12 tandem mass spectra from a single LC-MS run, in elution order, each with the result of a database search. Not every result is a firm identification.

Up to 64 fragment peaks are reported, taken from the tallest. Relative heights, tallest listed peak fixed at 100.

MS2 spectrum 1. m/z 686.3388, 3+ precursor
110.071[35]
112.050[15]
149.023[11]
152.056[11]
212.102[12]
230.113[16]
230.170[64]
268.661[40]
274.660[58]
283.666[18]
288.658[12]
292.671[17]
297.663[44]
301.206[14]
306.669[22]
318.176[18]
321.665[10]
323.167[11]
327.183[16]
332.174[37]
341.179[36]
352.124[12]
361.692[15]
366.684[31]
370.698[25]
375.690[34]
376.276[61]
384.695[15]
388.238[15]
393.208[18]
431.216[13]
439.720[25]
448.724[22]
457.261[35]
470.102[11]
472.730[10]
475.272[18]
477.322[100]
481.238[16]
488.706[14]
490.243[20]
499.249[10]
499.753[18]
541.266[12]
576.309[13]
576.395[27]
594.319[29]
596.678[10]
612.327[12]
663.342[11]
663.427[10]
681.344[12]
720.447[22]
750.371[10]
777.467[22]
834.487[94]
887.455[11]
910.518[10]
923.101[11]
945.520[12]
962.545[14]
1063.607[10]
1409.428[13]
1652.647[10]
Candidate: (+229.16)-ASSHS(+79.97)SQTQGGGSVTK(+229.16), probable
Cleavages seen: 13 of 15
Source protein: Prelamin-A/C (LMNA, P02545)
Position in protein: 402-417
Annotation:
- 477.322: y2
- 834.487: y7
- 230.170: tag ion
- 376.276: y1
- 297.663: b4-H2O++
- 341.179: b5-H3PO4++
- 457.261: b3-H2O
- 110.071: imm. H
- 594.319: b4-H2O
- 576.395: y3
- 306.669: b4++
- 777.467: y6
- 720.447: y5
- 448.724: b7-H3PO4++
- 475.272: b3
- 230.113: QT internal
- 388.238: b2
- 384.695: b6-H3PO4++
- 488.706: b7-H2O++
- 301.206: b1
- 962.545: y8
- 945.520: y8-NH3
- 681.344: b5-H3PO4
- 612.327: b4
- 212.102: QT-H2O internal
- 663.427: y4
- 499.249: b8-H3PO4++
- 1063.607: y9

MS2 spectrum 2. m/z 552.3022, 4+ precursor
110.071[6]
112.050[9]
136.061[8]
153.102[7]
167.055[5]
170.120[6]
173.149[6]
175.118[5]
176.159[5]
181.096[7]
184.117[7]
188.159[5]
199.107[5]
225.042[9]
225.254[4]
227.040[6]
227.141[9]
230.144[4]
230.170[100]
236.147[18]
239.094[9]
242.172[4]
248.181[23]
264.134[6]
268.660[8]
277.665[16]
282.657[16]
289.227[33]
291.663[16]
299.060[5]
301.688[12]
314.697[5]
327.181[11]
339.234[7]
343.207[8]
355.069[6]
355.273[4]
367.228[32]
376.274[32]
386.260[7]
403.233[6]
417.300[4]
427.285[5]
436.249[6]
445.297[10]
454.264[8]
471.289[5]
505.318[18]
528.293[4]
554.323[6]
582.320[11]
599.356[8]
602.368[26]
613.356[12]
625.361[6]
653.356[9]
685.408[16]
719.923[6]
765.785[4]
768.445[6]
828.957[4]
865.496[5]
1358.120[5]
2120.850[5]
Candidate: (+229.16)-HSQAQSK(+229.16)PTT(+79.97)PEK(+229.16), secure
Cleavages seen: 8 of 12
Source protein: Brefeldin A-inhibited guanine nucleotide-exchange protein 2 (ARFGEF2, Q9Y6D5)
Position in protein: 235-247
Annotation:
- 230.170: tag ion
- 367.228: b1
- 376.274: y1
- 602.368: y3
- 505.318: y2
- 685.408: y4-H3PO4
- 282.657: b3-H2O++
- 291.663: b3++
- 301.688: y3++
- 613.356: b7++
- 327.181: b4++
- 582.320: b3
- 653.356: b4
- 454.264: b2
- 343.207: y4-H3PO4++
- 184.117: b1++
- 339.234: a1
- 110.071: imm. H
- 625.361: a4
- 436.249: b2-H2O
- 554.323: a3

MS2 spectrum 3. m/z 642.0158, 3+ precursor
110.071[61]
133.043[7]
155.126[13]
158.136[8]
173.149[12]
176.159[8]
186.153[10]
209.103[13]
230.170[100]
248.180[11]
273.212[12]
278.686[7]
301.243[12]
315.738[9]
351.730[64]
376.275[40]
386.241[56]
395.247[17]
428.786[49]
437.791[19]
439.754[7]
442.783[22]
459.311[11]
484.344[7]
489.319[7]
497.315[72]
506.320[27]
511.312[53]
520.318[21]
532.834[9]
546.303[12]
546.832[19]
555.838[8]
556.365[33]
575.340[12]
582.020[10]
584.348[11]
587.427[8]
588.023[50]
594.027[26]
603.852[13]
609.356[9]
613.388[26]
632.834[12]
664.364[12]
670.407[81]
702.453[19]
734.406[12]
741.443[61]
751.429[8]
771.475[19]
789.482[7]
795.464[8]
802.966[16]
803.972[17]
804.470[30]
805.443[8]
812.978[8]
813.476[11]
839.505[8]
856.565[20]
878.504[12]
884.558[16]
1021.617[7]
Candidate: (+229.16)-K(+229.16)DS(+79.97)IHAGGPM(+15.99)K(+229.16), secure
Cleavages seen: 5 of 10
Source protein: Serine/threonine-protein phosphatase 2B catalytic subunit gamma isoform (PPP3CC, P48454)
Position in protein: 481-491
Annotation:
- 230.170: tag ion
- 670.407: y5-CH4SO
- 351.730: b2++
- 110.071: imm. H
- 741.443: y6-CH4SO
- 386.241: b3-H3PO4++
- 511.312: b5-H3PO4++
- 376.275: y1
- 556.365: y3-CH4SO
- 613.388: y4-CH4SO
- 442.783: b4-H3PO4++
- 546.832: b6-H3PO4++
- 702.453: b2
- 771.475: b3-H3PO4
- 884.558: b4-H3PO4
- 603.852: b8-H3PO4++
- 734.406: y5
- 575.340: b7-H3PO4++
- 878.504: y7-CH4SO
- 459.311: y2-CH4SO
- 609.356: parent-H3PO4+++
- 805.443: y6
- 587.427: b1
- 1021.617: b5-H3PO4

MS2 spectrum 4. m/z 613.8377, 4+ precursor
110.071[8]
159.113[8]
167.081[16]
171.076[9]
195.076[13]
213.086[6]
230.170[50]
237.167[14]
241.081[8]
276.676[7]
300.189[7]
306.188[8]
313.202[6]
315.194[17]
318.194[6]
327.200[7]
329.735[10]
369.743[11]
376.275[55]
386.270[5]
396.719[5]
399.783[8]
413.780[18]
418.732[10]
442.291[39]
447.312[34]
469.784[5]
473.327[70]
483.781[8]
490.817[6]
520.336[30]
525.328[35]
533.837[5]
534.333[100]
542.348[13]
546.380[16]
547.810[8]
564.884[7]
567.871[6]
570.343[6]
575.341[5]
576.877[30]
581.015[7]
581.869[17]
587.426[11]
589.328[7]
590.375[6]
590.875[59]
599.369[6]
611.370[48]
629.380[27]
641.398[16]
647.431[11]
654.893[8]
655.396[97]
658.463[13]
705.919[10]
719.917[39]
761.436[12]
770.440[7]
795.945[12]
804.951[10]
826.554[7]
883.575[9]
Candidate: (+229.16)-K(+229.16)APAGPSLEETSVSS(+79.97)PK(+229.16), probable
Cleavages seen: 12 of 16
Source protein: HEAT repeat-containing protein 6 (HEATR6, Q6AI08)
Position in protein: 629-645
Annotation:
- 534.333: b7++
- 655.396: b9++
- 473.327: y2
- 590.875: b8++
- 376.275: y1
- 230.170: tag ion
- 719.917: b10++
- 442.291: b5++
- 525.328: b7-H2O++
- 629.380: y4-H3PO4
- 413.780: b4++
- 581.869: b8-H2O++
- 315.194: y4-H3PO4++
- 237.167: y2++
- 542.348: y3-H3PO4
- 658.463: b2
- 761.436: b11-H2O++
- 587.426: b1
- 329.735: b2++
- 804.951: b12-H2O++
- 883.575: b5
- 826.554: b4
- 770.440: b11++
- 490.817: b6++

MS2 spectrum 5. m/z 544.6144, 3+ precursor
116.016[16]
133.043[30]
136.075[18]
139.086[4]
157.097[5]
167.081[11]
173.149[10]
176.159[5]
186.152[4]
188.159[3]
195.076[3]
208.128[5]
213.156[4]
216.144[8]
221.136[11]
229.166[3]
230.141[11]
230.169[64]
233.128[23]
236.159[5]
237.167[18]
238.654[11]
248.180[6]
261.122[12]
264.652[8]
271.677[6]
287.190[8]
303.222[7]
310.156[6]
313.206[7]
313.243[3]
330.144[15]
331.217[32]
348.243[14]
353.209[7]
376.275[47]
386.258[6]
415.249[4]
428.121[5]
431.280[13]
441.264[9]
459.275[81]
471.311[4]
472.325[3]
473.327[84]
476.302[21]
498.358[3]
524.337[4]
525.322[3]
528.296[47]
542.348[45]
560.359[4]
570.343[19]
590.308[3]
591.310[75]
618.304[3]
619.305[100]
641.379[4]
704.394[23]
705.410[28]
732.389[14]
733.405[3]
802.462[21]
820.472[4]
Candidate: (+229.16)-TQC(+57.02)IPYS(+79.97)PK(+229.16), secure
Cleavages seen: 6 of 8
Source protein: TATA box-binding protein-associated factor RNA polymerase I subunit D (TAF1D, Q9H5J8)
Position in protein: 34-42
Annotation:
- 619.305: b3
- 473.327: y2
- 459.275: b2
- 591.310: a3
- 230.169: tag ion
- 376.275: y1
- 542.348: y3-H3PO4
- 331.217: b1
- 133.043: imm. C(cam)
- 705.410: y4-H3PO4
- 704.394: a4
- 233.128: PY-CO internal
- 802.462: y5-H3PO4
- 136.075: imm. Y
- 237.167: y2++
- 732.389: b4
- 431.280: a2
- 261.122: PY internal
- 441.264: b2-H2O
- 353.209: y4-H3PO4++
- 303.222: a1
- 271.677: y3-H3PO4++
- 428.121: PYS(+79.97) internal

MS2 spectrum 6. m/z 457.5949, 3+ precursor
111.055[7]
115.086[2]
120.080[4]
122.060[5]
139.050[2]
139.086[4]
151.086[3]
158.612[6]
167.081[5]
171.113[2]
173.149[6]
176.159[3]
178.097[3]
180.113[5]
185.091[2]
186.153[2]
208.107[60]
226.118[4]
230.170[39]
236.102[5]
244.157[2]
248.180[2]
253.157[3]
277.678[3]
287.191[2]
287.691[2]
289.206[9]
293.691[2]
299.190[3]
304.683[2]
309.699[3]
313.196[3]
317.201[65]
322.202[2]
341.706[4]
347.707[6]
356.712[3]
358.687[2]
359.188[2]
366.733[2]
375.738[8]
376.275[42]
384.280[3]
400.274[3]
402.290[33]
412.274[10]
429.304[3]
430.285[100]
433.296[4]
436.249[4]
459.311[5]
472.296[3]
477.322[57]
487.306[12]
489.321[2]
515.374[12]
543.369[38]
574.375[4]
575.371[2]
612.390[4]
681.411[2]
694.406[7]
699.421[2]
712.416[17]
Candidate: (+229.16)-SLLSS(+79.97)PTK(+229.16), probable / (+229.16)-SLLS(+79.97)SPTK(+229.16), outside chance
The peaks do not settle the modification site.
Cleavages seen: 6 of 7
Source protein: A-kinase anchor protein 1, mitochondrial (AKAP1, Q92667)
Position in protein: 441-448
Annotation (top candidate):
- 430.285: b2
- 317.201: b1
- 477.322: y2
- 376.275: y1
- 230.170: tag ion
- 543.369: b3
- 402.290: a2
- 515.374: a3
- 412.274: b2-H2O
- 289.206: a1
- 459.311: y2-H2O
- 612.390: b4-H2O
- 574.375: y3
- 287.691: y3++
- 322.202: y4-H3PO4++
- 699.421: b5-H3PO4

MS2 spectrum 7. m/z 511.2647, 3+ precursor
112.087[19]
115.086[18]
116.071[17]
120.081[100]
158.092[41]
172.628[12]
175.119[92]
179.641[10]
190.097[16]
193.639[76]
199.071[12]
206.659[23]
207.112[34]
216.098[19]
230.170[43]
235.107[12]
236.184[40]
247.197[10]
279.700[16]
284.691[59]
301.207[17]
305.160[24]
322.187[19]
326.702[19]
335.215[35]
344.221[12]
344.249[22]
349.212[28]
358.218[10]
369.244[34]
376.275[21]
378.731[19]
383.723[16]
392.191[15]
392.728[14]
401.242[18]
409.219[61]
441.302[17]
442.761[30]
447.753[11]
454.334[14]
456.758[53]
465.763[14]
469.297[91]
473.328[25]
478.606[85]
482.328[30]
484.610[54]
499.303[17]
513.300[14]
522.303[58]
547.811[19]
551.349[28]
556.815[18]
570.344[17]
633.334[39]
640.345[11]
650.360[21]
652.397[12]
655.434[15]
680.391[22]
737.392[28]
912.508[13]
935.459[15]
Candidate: (+229.16)-RLS(+79.97)ESQLSFR, secure
Cleavages seen: 7 of 9
Source protein: RNA-binding protein 14 (RBM14, Q96PK6)
Position in protein: 616-625
Annotation:
- 120.081: imm. F
- 175.119: y1
- 478.606: parent-H3PO4+++
- 193.639: b1++
- 409.219: y3
- 284.691: b3-H3PO4++
- 522.303: y4
- 456.758: b6-H3PO4++
- 230.170: tag ion
- 158.092: y1-NH3
- 633.334: y5-NH3
- 207.112: SF-CO internal
- 482.328: b2-NH3
- 349.212: b4-H3PO4++
- 737.392: y6
- 305.160: y2-NH3
- 650.360: y5
- 112.087: imm. R-NH3
- 216.098: SQ internal
- 322.187: y2
- 556.815: b8-H3PO4++
- 392.191: y3-NH3
- 935.459: y8-H3PO4
- 392.728: b5-H3PO4++
- 513.300: b7-H3PO4++
- 912.508: b6-H3PO4
- 235.107: SF internal

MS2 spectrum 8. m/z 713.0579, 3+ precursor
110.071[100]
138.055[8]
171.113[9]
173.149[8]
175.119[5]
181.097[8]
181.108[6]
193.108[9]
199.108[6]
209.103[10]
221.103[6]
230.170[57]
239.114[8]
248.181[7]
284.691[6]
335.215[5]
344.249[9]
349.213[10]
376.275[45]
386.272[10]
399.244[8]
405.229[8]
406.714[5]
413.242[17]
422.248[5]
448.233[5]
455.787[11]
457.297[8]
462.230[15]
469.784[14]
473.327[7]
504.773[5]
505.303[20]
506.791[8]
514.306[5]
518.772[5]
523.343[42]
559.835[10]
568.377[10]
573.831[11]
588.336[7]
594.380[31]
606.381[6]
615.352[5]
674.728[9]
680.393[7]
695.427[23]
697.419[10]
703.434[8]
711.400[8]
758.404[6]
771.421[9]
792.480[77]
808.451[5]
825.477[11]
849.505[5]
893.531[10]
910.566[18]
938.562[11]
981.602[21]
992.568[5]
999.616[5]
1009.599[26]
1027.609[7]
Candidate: (+229.16)-RLS(+79.97)EQLAHTPTAFK(+229.16), secure
Cleavages seen: 9 of 13
Source protein: Phosphatidylinositol 4-kinase beta (PI4KB, Q9UBF8)
Position in protein: 509-522
Annotation:
- 110.071: imm. H
- 792.480: y5
- 230.170: tag ion
- 376.275: y1
- 523.343: y2
- 594.380: y3
- 1009.599: b7-H3PO4
- 695.427: y4
- 505.303: b7-H3PO4++
- 413.242: b5-H3PO4++
- 462.230: b5++
- 469.784: b6-H3PO4++
- 825.477: b5-H3PO4
- 573.831: b8-H3PO4++
- 938.562: b6-H3PO4
- 893.531: y6
- 568.377: b3-H3PO4
- 209.103: AH internal
- 349.213: b4-H3PO4++
- 386.272: b1
- 697.419: b4-H3PO4
- 171.113: TP-CO internal
- 239.114: HT internal
- 181.097: TP-H2O internal
- 506.791: y7-H2O++
- 680.393: parent-H3PO4+++
- 199.108: TP internal
- 221.103: HT-H2O internal
- 284.691: b3-H3PO4++
- 181.108: AH-CO internal
- 518.772: b6++

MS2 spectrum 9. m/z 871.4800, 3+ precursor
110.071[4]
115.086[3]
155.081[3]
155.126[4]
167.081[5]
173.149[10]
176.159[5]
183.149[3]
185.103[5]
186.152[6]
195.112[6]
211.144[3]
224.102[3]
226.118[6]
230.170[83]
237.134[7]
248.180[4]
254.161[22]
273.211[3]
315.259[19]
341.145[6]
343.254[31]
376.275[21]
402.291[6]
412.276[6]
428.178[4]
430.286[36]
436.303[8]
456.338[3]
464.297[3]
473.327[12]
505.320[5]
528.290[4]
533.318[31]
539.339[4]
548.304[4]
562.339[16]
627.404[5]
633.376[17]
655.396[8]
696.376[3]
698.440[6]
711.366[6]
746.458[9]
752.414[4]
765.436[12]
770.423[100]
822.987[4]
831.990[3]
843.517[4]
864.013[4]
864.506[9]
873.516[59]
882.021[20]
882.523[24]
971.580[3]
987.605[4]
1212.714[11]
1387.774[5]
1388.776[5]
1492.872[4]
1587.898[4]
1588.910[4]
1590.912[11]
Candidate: (+229.16)-LSPQDPRPLS(+79.97)PGALQLAGEK(+229.16), secure
Cleavages seen: 11 of 19
Source protein: Histone-lysine N-methyltransferase, H3 lysine-79 specific (DOT1L, Q8TEK3)
Position in protein: 825-844
Annotation:
- 770.423: b5
- 230.170: tag ion
- 430.286: b2
- 343.254: b1
- 376.275: y1
- 315.259: a1
- 633.376: y4
- 562.339: y3
- 1212.714: y10
- 746.458: y5
- 655.396: b4
- 402.291: a2
- 226.118: PGA internal
- 341.145: PQD internal
- 412.276: b2-H2O
- 505.320: y2
- 627.404: a4
- 428.178: SPQD internal
- 987.605: y7
- 752.414: b5-H2O
- 464.297: PRPL internal

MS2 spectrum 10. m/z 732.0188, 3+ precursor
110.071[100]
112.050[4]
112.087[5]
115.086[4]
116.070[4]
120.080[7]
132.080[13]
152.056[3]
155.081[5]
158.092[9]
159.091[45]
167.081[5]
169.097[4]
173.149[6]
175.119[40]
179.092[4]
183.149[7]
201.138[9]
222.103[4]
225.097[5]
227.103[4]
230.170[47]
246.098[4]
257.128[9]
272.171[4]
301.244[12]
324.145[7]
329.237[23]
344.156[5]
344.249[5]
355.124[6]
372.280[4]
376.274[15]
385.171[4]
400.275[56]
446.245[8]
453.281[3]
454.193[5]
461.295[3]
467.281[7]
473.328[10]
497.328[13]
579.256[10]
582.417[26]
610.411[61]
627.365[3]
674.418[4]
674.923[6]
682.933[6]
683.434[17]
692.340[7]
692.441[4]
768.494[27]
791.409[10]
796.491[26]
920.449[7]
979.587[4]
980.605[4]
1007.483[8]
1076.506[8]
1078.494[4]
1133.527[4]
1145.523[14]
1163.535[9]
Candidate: (+229.16)-VAPLWHSS(+79.97)SEVISMADR, uncertain / (+229.16)-VAPLWHS(+79.97)SSEVISMADR, outside chance
The peaks do not settle the modification site.
Source protein: Signal-induced proliferation-associated 1-like protein 1 (SIPA1L1, O43166)
Position in protein: 1359-1375
Annotation (top candidate):
- 110.071: imm. H
- 610.411: b4
- 400.275: b2
- 230.170: tag ion
- 159.091: imm. W
- 175.119: y1
- 768.494: a5
- 582.417: a4
- 796.491: b5
- 329.237: b1
- 497.328: b3
- 301.244: a1
- 579.256: y5
- 791.409: y7
- 158.092: y1-NH3
- 1163.535: y11-H3PO4
- 1076.506: y10-H3PO4
- 1007.483: y9
- 467.281: b6++
- 324.145: WH internal
- 692.340: y6
- 920.449: y8
- 344.156: y3-NH3
- 225.097: HS internal
- 112.087: imm. R-NH3
- 372.280: a2
- 169.097: AP internal

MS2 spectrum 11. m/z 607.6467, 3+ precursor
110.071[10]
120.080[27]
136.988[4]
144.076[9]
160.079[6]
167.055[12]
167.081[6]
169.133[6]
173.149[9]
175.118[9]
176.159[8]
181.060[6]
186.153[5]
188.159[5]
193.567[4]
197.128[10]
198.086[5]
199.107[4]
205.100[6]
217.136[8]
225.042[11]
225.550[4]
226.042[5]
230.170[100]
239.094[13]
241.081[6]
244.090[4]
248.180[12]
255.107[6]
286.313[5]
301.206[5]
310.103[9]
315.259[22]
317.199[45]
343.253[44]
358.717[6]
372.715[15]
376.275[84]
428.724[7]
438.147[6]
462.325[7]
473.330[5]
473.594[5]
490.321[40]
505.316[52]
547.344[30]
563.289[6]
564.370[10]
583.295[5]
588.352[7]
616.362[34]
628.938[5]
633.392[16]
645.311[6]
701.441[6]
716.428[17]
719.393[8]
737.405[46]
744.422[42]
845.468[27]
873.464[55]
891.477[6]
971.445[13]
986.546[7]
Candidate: (+229.16)-LFGS(+79.97)QEIMTEK(+229.16), secure
Cleavages seen: 7 of 10
Source protein: Histone acetyltransferase KAT6A (KAT6A, Q92794)
Position in protein: 470-480
Annotation:
- 230.170: tag ion
- 376.275: y1
- 873.464: b6-H3PO4
- 505.316: y2
- 737.405: y4
- 343.253: b1
- 744.422: b5-H3PO4
- 490.321: b2
- 616.362: b4-H3PO4
- 547.344: b3
- 120.080: imm. F
- 315.259: a1
- 971.445: b6
- 719.393: y4-H2O
- 986.546: b7-H3PO4
- 588.352: y3-H2O
- 462.325: a2

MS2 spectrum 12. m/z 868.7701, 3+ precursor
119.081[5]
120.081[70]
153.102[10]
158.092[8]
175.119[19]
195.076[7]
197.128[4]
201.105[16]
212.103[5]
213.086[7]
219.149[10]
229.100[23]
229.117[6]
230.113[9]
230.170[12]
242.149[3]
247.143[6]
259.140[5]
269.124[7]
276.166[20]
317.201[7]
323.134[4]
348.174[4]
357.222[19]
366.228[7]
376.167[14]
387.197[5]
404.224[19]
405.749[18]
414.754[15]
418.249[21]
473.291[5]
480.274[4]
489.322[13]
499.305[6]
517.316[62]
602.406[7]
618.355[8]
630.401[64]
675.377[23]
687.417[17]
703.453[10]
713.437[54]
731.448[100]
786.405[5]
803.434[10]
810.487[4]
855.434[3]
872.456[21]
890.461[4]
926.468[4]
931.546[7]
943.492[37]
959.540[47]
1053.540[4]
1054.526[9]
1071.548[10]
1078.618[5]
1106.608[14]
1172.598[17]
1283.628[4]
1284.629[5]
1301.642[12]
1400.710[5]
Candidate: (+229.16)-STVLTPMFVETQAS(+79.97)QGTLQTR, secure
Cleavages seen: 13 of 20
Source protein: DNA-dependent protein kinase catalytic subunit (PRKDC, P78527)
Position in protein: 2599-2619
Annotation:
- 731.448: b5
- 120.081: imm. F
- 630.401: b4
- 517.316: b3
- 713.437: b5-H2O
- 959.540: b7
- 943.492: y9-H3PO4
- 675.377: y6
- 229.100: PM internal
- 872.456: y8-H3PO4
- 418.249: b2
- 276.166: y2
- 404.224: y3
- 175.119: y1
- 1172.598: y11-H3PO4
- 201.105: PM-CO internal
- 1106.608: b8
- 376.167: PMF internal
- 489.322: a3
- 1301.642: y12-H3PO4
- 230.170: tag ion
- 219.149: FV-CO internal
- 1071.548: y10-H3PO4
- 803.434: y7
- 703.453: a5
- 230.113: TQ internal
- 158.092: y1-NH3
- 618.355: y5
- 931.546: a7
- 317.201: b1
- 602.406: a4
- 499.305: b3-H2O
- 247.143: FV internal
- 229.117: VE internal
- 786.405: y7-NH3
- 259.140: y2-NH3
- 212.103: TQ-H2O internal
- 1078.618: a8
- 1400.710: y13-H3PO4
- 387.197: y3-NH3
- 810.487: b6-H2O
- 242.149: LQ internal

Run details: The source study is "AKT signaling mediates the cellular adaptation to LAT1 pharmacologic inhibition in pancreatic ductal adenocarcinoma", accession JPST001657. The sample is from Homo sapiens. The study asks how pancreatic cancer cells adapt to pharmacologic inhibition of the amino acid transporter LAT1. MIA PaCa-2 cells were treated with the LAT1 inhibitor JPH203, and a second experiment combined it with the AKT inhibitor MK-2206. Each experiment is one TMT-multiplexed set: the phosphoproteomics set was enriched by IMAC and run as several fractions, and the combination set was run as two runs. Proteolysis was carried out with trypsin. Run on Q Exactive.